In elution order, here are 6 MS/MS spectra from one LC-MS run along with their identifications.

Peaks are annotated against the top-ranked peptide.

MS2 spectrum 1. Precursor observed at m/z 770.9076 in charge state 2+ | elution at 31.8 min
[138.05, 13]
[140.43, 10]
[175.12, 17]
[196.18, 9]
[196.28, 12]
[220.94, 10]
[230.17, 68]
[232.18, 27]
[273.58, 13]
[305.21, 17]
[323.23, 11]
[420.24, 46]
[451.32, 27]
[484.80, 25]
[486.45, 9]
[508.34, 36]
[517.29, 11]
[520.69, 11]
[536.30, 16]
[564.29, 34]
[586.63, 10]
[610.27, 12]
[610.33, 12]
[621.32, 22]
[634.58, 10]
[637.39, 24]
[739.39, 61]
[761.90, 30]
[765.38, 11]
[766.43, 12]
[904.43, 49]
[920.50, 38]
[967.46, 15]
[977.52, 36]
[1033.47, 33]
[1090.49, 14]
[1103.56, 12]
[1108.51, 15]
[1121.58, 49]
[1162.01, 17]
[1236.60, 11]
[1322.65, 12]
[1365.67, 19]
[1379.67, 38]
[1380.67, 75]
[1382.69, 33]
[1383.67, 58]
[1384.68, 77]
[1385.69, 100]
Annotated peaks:
y1 451.32
y2 508.34
y3 637.39
y4 766.43
y6 920.50
y7 977.52
y9 1121.58
b1 420.24
b3 564.29
b4 621.32
b7 904.43
b8 1033.47
b9 1090.49
y9-H2O 1103.56
a3 536.30
parent-H2O++ 761.90
cleaved tag 305.21
Sequence: (+304.21)-DGSGPGEEGK(+304.21) (confident, 99%)

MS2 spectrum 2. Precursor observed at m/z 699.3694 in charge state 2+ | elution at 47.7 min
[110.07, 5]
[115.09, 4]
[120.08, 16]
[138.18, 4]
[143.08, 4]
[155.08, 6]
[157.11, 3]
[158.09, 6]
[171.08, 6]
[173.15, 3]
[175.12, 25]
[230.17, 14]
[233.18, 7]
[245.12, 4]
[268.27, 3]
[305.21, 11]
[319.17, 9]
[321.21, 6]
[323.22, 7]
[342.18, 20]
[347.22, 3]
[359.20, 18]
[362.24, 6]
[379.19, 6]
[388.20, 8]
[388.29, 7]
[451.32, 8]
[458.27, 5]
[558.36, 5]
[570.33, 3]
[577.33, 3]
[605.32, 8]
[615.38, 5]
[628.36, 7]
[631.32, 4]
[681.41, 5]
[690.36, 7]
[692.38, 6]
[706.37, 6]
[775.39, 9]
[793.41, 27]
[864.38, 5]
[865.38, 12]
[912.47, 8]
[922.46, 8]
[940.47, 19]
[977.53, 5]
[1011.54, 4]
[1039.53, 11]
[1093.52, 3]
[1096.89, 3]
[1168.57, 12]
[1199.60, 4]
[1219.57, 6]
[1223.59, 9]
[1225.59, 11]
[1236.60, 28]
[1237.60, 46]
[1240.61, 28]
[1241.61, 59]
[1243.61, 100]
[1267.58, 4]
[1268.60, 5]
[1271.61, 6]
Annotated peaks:
y1 175.12
y3 359.20
y4 458.27
y6 692.38
y8 922.46
b1 362.24
b3 605.32
b4 706.37
b6 940.47
b7 1039.53
y1-H2O 157.11
y1-NH3 158.09
y2-NH3 245.12
y3-NH3 342.18
b5-H2O 775.39
a3 577.33
a6 912.47
a7 1011.54
parent-H2O++ 690.36
immonium F 120.08
cleaved tag 305.21
Sequence: (+304.21)-GNETSFVPSR (confident, 99%)

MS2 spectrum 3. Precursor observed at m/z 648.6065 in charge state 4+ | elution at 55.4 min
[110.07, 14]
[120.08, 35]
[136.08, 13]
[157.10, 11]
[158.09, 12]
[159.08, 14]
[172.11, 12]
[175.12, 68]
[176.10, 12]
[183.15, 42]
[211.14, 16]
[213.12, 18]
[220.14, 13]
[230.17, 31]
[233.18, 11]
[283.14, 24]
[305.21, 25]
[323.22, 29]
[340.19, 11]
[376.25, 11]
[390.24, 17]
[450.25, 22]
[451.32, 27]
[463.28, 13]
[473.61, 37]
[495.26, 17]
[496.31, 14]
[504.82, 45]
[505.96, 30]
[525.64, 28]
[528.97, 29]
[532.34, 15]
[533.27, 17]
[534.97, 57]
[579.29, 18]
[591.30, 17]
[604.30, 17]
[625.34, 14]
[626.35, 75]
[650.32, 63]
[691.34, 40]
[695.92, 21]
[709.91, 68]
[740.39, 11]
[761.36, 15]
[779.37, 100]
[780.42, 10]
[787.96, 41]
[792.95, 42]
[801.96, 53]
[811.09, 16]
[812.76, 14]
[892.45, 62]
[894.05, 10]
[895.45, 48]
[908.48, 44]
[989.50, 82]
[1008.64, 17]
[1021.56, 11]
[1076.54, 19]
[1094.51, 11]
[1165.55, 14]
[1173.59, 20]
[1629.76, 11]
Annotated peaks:
y1 175.12
y3 450.25
y4 579.29
y5 650.32
y6 779.37
y7 892.45
y8 989.50
y8++ 495.26
y9 1076.54
y10 1173.59
b3 1008.64
b3++ 504.82
b7++ 709.91
b7+++ 473.61
b8+++ 505.96
b9++ 801.96
b9+++ 534.97
y1-NH3 158.09
y6-H2O 761.36
b3-NH3++ 496.31
b9-H2O++ 792.95
internal PL-CO 183.15
internal PL 211.14
internal PLE 340.19
immonium F 120.08
cleaved tag 305.21
Sequence: (+304.21)-K(+304.21)RDPPSEPSPLEAEFQR (confident, 99%)

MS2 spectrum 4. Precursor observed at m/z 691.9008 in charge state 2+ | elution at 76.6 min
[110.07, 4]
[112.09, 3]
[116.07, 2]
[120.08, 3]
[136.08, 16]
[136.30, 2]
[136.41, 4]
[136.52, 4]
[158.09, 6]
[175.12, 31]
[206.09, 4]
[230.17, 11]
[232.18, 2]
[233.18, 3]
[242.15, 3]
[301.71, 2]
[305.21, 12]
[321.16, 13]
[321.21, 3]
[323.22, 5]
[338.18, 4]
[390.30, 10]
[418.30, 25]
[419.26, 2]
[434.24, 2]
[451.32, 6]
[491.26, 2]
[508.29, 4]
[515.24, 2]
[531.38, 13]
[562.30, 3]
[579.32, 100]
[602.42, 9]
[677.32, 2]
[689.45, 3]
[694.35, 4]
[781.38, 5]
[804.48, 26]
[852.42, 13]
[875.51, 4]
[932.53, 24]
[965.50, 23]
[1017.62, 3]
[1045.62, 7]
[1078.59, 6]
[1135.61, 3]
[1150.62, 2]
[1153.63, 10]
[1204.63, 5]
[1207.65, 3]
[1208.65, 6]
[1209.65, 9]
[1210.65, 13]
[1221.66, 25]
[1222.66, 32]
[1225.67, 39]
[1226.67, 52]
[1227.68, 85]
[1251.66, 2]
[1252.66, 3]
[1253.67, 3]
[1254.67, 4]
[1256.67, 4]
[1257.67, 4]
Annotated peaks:
y1 175.12
y2 338.18
y4 508.29
y5 579.32
y6 694.35
y7 781.38
y8 852.42
y9 965.50
b1 418.30
b2 531.38
b3 602.42
b4 689.45
b5 804.48
b6 875.51
b7 932.53
b8 1045.62
y1-NH3 158.09
y2-NH3 321.16
y3-NH3 434.24
y4-NH3 491.26
y5-NH3 562.30
y6-NH3 677.32
a1 390.30
a8 1017.62
internal AGL 242.15
immonium R-NH3 112.09
immonium Y 136.08
cleaved tag 305.21
Sequence: (+304.21)-LLASDAGLYR (confident, 99%)

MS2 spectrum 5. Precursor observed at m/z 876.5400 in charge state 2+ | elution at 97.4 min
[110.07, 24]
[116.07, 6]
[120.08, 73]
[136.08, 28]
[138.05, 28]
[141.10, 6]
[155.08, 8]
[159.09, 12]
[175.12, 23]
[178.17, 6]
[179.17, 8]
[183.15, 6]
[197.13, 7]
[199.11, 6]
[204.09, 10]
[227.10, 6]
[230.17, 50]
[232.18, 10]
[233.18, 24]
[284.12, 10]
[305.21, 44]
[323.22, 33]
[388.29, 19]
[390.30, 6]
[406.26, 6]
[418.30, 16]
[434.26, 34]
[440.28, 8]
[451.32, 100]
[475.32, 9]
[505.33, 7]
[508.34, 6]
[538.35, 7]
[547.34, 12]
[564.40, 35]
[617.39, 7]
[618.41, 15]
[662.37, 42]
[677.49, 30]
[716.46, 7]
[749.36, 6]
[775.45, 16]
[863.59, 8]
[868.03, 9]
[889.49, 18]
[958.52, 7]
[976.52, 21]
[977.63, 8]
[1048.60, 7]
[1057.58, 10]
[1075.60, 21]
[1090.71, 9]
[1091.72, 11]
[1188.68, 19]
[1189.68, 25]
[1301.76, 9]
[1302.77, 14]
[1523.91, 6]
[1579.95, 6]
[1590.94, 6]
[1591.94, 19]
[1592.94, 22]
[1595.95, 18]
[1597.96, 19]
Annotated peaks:
y1 451.32
y2 564.40
y3 677.49
y5 863.59
y6 977.63
y7 1090.71
b1 434.26
b2 547.34
b3 662.37
b4 775.45
b5 889.49
b6 976.52
b7 1075.60
b8 1188.68
b9 1301.76
b6-H2O 958.52
b7-H2O 1057.58
a1 406.26
parent-NH3++ 868.03
cleaved tag 305.21
y7 isotope 1091.72
b8 isotope 1189.68
b9 isotope 1302.77
Sequence: (+304.21)-ELDLNSVLLK(+304.21) (confident, 99%)

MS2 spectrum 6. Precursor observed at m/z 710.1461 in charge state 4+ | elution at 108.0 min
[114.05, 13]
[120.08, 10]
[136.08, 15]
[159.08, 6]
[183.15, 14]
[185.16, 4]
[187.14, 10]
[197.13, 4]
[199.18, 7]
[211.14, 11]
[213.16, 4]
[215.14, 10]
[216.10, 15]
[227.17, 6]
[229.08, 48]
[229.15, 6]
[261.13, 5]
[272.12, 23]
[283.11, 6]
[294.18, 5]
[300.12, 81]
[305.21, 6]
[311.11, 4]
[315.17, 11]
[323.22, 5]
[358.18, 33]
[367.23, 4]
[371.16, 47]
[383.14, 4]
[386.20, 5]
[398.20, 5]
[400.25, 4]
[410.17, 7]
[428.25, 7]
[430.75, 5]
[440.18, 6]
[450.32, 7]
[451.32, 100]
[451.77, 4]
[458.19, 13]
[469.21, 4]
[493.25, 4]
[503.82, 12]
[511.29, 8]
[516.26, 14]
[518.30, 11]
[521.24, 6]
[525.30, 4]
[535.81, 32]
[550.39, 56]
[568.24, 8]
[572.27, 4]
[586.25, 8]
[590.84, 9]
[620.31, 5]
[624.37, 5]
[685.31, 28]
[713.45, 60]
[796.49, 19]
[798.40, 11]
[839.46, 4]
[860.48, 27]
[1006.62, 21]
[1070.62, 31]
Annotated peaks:
y1 451.32
y2 550.39
y3 713.45
y4 860.48
y4++ 430.75
y6 1070.62
y6++ 535.81
b1 114.05
b2 229.08
b3 300.12
b4 371.16
b5 458.19
b6 586.25
b7 685.31
b8 798.40
y4-CH4SO 796.49
y6-CH4SO 1006.62
y6-CH4SO++ 503.82
b5-H2O 440.18
b6-H2O 568.24
a3 272.12
internal AS 159.08
internal PL-CO 183.15
internal VL-CO 185.16
internal LT-CO 187.14
internal LT-H2O 197.13
internal LL-CO 199.18
internal PL 211.14
internal VL 213.16
internal LT 215.14
internal SQ 216.10
internal LL 227.17
internal LM(+15.99) 261.13
internal M(+15.99)Y-CO 283.11
internal M(+15.99)Y 311.11
internal SQV 315.17
internal PLM(+15.99) 358.18
internal ASQV 386.20
internal M(+15.99)YV 410.17
internal SQVL 428.25
internal PLM(+15.99)Y 521.24
internal PLM(+15.99)YV 620.31
immonium Y 136.08
cleaved tag 305.21
Sequence: (+42.01)-ADAASQVLLGSGLTILSQPLM(+15.99)YVK(+304.21) (confident, 99%)

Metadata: Sample: Homo sapiens. enzyme=trypsin. How were the spectra acquired? On Orbitrap Exploris 480, using HCD.